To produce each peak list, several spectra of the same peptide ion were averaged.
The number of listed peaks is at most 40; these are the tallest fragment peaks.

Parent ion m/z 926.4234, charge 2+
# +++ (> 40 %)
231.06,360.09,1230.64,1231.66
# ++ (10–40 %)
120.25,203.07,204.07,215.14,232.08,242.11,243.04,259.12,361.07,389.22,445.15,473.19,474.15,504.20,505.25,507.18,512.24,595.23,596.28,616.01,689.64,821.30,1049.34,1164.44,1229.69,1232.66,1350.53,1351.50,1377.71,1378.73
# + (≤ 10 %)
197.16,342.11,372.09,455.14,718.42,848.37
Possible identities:
* LQFIWDEVGESEEDR | highly likely, 90%
Modified residues: none | Formula: C81H118N20O30
Peak labels: F immonium 120.25, b2 242.11, b3-NH3 372.09, b3 389.22, y7 821.30, y9 1049.34, y10 1164.44, y11 1350.53, y11 M+1 1351.50

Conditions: The biological material was derived from Zea mays. Fragmentation | HCD. Fragment m/z values are accurate only to about 0.5.